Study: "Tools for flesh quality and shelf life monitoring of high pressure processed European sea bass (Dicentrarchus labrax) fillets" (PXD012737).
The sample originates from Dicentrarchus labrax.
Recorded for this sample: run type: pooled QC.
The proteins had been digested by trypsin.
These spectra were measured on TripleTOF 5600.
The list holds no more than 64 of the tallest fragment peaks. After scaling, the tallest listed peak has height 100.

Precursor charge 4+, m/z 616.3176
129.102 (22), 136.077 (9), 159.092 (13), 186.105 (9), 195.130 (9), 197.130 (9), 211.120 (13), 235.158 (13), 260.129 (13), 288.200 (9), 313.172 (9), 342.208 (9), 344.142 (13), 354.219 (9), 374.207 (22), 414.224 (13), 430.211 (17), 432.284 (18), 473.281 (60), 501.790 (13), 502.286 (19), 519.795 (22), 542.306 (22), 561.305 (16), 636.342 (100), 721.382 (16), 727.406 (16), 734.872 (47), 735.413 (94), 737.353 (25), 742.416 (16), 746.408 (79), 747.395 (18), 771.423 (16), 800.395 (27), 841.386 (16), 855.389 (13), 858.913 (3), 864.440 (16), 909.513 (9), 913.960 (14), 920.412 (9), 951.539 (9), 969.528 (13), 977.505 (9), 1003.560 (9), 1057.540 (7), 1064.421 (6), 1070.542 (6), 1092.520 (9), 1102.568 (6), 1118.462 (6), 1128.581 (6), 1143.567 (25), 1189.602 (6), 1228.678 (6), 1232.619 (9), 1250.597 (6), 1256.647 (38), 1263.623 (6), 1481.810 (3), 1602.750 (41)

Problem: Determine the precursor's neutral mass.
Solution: Subtract 1.00728 from the m/z and multiply the result by 4: 2461.241 Da.

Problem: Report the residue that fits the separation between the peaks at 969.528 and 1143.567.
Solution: The gap amounts to 174.039; the matching residue is cysteine (C) with propionamide at residue mass 174.046.

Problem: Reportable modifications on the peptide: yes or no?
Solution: Yes, it has propionamide on C8.

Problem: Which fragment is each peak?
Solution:
473.281,y4
636.342,y5
735.413,y6
542.306,b4
969.528,b7
1143.567,b8
1256.647,b9
734.872,b11(2+)
800.395,b12(2+)
864.440,b13(2+)
913.960,b14(2+)
977.505,y8-17
1092.520,y9-17
136.077,Y immonium
159.092,W immonium

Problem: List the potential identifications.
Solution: KYLHQWIC[Propionamide]LPDMQVYVQAR
Match confidence: 99%
Could also be: n/a